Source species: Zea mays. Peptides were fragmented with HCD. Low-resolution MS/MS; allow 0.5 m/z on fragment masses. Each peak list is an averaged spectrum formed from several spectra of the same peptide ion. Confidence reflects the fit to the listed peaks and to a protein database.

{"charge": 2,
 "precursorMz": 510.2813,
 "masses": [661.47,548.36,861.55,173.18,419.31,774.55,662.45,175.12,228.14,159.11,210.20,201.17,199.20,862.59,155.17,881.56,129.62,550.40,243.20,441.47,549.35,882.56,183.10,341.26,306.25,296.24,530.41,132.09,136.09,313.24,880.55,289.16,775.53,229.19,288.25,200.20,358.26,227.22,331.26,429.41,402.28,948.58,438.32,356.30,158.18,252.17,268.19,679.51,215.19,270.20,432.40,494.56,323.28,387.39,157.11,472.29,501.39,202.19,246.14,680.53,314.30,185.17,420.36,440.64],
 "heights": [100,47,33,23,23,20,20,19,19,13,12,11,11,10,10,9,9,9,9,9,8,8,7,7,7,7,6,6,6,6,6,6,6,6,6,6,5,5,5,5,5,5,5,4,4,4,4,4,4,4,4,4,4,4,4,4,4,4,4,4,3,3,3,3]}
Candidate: ASSILELMR, 0.99
PTMs: none | Monoisotopic mass: 1018.5481 Da | Cleavages seen: 8 of 8
Labelled peaks:
- 158.18: y1-NH3
- 159.11: b2
- 175.12: y1
- 228.14: b3-H2O
- 246.14: b3
- 288.25: y2-H2O
- 289.16: y2-NH3
- 306.25: y2
- 341.26: b4-H2O
- 402.28: y3-NH3
- 419.31: y3
- 420.36: y3 isotope
- 472.29: b5
- 530.41: y4-H2O
- 548.36: y4
- 549.35: y4 isotope
- 661.47: y5
- 662.45: y5 isotope
- 774.55: y6
- 775.53: y6 isotope
- 861.55: y7
- 862.59: y7 isotope
- 948.58: y8